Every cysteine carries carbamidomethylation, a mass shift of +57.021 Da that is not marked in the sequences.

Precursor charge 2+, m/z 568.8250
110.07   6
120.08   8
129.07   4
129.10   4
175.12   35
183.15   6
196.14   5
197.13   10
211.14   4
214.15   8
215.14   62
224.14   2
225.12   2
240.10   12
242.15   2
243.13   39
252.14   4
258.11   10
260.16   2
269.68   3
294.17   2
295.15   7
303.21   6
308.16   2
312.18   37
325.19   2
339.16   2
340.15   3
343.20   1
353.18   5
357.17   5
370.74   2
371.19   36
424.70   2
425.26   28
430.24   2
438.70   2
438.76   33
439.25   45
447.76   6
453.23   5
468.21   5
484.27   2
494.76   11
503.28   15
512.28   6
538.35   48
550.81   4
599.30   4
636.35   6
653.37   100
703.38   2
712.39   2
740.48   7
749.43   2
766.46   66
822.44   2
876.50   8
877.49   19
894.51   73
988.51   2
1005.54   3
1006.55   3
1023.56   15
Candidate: LEQIDLIHR
ID confidence: 99%
Formula: C50H85N15O15
Calculated mass: 1135.6350 Da
Precursor error: +0.4 ppm
Intensity explained: 88%
Taxon: Homo sapiens
Residues the ladder does not order: none
Ions assigned:
110.07: H immonium
175.12: y1
214.15: int QI-CO
215.14: a2
225.12: b2-H2O
240.10: int EQ-H2O
242.15: int QI
243.13: b2
258.11: int EQ
269.68: y4²⁺
294.17: y2-H2O
295.15: y2-NH3
312.18: y2
343.20: a3
353.18: b3-H2O
357.17: int QID
371.19: b3
425.26: y3
438.76: y7-H2O²⁺
439.25: y7-NH3²⁺
447.76: y7²⁺
484.27: b4
503.28: y8-H2O²⁺
512.28: y8²⁺
538.35: y4
599.30: b5
636.35: y5-NH3
653.37: y5
712.39: b6
749.43: y6-NH3
766.46: y6
876.50: y7-H2O
877.49: y7-NH3
894.51: y7
1005.54: y8-H2O
1006.55: y8-H2O+i
1023.56: y8

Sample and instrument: The sample was obtained from Homo sapiens. For these spectra the fragmentation method was HCD.